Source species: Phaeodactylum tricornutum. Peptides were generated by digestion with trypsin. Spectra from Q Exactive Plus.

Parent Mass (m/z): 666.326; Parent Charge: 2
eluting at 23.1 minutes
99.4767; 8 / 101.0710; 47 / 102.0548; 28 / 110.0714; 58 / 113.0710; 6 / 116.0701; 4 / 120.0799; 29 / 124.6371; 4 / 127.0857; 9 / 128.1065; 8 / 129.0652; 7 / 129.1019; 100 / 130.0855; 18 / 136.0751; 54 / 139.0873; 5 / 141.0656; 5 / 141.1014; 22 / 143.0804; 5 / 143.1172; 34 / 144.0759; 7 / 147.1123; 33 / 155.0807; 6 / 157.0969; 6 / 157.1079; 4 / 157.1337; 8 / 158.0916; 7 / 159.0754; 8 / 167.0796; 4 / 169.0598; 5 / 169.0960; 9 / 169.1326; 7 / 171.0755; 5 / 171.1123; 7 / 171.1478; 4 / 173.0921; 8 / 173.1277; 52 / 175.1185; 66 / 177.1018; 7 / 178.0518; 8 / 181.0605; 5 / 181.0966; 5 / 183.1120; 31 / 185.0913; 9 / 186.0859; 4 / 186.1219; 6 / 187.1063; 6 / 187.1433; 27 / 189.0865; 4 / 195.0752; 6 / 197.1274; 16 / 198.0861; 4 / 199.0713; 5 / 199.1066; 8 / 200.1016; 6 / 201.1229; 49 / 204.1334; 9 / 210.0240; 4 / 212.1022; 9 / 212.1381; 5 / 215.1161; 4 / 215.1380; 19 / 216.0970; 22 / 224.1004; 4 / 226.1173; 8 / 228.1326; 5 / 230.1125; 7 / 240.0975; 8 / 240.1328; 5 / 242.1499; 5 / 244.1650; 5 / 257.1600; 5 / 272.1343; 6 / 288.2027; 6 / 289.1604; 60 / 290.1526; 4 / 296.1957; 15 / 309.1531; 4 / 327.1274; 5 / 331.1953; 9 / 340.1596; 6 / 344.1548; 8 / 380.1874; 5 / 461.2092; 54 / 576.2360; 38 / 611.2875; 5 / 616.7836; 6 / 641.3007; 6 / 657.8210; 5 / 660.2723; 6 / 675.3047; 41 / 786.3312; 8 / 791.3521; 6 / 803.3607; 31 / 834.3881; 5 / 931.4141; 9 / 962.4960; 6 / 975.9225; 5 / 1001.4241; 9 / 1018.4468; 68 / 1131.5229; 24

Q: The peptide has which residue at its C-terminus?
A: Arginine (R)

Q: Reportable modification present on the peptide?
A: No, none.

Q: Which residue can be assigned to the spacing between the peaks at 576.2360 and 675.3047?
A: That is a gap of 99.0687, so it matches valine (V) (residue mass 99.0684).

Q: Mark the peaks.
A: 175.1185 y1, 289.1604 y2, 461.2092 y4, 576.2360 y5, 675.3047 y6, 803.3607 y7, 931.4141 y8, 1018.4468 y9, 201.1229 b2, 157.1079 y1-18, 158.0916 y1-17, 272.1343 y2-17, 786.3312 y7-17, 1001.4241 y9-17, 183.1120 b2-18, 296.1957 b3-18, 173.1277 a2, 657.8210 precursor-17(2+), 344.1548 internal-SQQ, 101.0710 imm(Q)

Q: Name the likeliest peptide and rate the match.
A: VTISQQVDGDNR, probability 90%

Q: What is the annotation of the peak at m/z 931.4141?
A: m/z 931.4141, ion y8, the last 8 residues (QQVDGDNR), charge 1+.